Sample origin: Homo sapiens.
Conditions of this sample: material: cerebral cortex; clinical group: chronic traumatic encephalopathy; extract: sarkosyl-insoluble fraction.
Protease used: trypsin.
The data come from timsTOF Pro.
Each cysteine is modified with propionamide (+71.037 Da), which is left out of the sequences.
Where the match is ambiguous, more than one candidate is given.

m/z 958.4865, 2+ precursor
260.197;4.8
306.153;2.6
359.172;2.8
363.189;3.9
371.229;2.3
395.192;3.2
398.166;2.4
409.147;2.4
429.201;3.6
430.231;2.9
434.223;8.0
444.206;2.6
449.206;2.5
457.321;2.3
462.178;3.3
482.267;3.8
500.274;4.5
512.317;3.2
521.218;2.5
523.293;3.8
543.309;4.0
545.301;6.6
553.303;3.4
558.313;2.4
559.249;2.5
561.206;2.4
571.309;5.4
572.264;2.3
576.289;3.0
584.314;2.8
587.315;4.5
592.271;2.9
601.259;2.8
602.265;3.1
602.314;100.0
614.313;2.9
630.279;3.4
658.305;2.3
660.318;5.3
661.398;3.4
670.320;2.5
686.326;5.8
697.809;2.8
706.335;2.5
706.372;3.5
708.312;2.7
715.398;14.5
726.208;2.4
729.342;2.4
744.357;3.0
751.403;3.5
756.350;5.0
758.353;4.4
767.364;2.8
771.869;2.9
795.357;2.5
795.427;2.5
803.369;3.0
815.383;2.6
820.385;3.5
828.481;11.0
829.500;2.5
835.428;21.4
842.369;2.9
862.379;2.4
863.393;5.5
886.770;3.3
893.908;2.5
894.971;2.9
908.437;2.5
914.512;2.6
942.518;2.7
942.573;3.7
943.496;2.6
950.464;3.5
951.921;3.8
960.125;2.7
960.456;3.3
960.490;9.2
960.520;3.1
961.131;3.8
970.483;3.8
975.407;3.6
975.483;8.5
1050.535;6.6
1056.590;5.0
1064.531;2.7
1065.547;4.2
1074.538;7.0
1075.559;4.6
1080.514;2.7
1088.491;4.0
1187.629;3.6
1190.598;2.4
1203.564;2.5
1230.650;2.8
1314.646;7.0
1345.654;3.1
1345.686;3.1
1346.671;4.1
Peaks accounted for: 363.19 [y3] | 371.23 [b4] | 434.22 [y4] | 482.27 [b5-H2O] | 500.27 [b5] | 543.31 [a6] | 553.30 [b6-H2O] | 571.31 [b6] | 602.31 [y6] | 686.33 [b7] | 715.40 [y7] | 828.48 [y8] | 842.37 [b8-H2O] | 975.41 [b9] | 1056.59 [y10] | 1088.49 [b10] | 1230.65 [y11] | 1314.65 [b12] | 1345.65 [y12]
What it could be: {"GSILEADCDILIPAASEK": "99%"}
Modified residues: only the fixed ones
Calculated mass: 1914.9608 Da
Mass error: -1.3 ppm
Explained intensity: 40%
Protein: Glutamate dehydrogenase 1, mitochondrial (GLUD1, P00367)
Precursor neutral mass: 1914.958 Da
Specificity: one end was not made by the enzyme
Order taken from the database: G1-L4, P13-A14, S16-K18